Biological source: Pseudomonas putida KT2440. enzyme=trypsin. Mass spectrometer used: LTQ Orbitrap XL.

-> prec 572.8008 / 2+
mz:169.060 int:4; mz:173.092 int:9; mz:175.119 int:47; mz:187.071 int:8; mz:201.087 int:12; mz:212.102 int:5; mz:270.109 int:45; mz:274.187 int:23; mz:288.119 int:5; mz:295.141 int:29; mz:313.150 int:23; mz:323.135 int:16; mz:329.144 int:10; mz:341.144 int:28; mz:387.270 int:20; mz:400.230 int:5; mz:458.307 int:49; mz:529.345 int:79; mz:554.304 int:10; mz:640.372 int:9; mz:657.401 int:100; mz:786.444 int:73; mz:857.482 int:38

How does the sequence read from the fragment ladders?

Taking the precursor at m/z 572.8008 with its charge of 2+, we get a neutral mass of 1143.587 Da.

y ladder, read from the C-terminal end, beginning with water plus a proton (19.018):
y1 175.119: +156.101 = R
y2 274.187: +99.068 = V
y3 387.270: +113.083 = L/I
y4 458.307: +71.037 = A
y5 529.345: +71.038 = A
y6 657.401: +128.056 = Q
y7 786.444: +129.043 = E
y8 857.482: +71.038 = A
The last y ion falls 287.11 short of MH+, which corresponds to a gap that could be T + W

b ions read from the N-terminal end; the starting point is a proton (1.007):
b(n) 187.071: +186.064 = a gap that could be W, or A + D, or E + G
b(n) 288.119: +101.048 = T

So far the sequence reads {186.064}TAEQAALVR, with masses in place of the unread parts. I and L are not distinguished.

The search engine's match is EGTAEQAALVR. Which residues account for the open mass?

Gap 186.064 -> EG (186.064)
The peptide's calculated mass is 1143.588 Da.

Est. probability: 99%
Fragment matches: y6 = 657.40, y5 = 529.35, y7 = 786.44, y4 = 458.31, y1 = 175.12, b3-H2O = 270.11, y8 = 857.48, b4-H2O = 341.14, y2 = 274.19, y3 = 387.27, AE internal = 201.09, AEQ internal = 329.14, y6-NH3 = 640.37, TA internal = 173.09, b2 = 187.07, b3 = 288.12, b2-H2O = 169.06